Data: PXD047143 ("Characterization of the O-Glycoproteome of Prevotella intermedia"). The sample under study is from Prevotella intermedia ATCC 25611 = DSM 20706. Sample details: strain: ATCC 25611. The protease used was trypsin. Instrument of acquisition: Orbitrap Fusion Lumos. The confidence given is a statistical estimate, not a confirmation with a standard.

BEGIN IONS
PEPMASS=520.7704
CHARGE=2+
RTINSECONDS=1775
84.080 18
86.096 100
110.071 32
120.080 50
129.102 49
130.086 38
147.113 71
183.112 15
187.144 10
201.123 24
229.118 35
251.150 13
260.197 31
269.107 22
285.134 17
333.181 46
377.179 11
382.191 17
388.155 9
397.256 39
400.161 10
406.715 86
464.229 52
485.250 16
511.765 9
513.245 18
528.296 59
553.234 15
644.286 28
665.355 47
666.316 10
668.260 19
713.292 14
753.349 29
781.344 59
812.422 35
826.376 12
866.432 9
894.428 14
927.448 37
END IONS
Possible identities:
1. LDFHMHIK | 0.99
Modified residues: none
Chemical formula: C48H73N13O11S
Calculated monoisotopic mass: 1039.5273 Da
Precursor mass error: -1.0 ppm
Intensity explained: 92%
Measured neutral mass: 1039.526 Da
Residues the ladder does not order: none
Peak assignments:
84.080,immonium K-NH3
86.096,immonium L/I
110.071,immonium H
120.080,immonium F
129.102,y1-H2O
130.086,y1-NH3
147.113,y1
201.123,a2
229.118,b2
251.150,int. HI
260.197,y2
269.107,int. HM
285.134,int. FH
333.181,y5^2+
382.191,int. MHI
397.256,y3
400.161,int. DFH
406.715,y6^2+
464.229,y7^2+
485.250,a4
511.765,p-H2O^2+
513.245,b4
528.296,y4
553.234,int. FHMH
644.286,b5
665.355,y5
753.349,a6
781.344,b6
812.422,y6
866.432,a7
894.428,b7
927.448,y7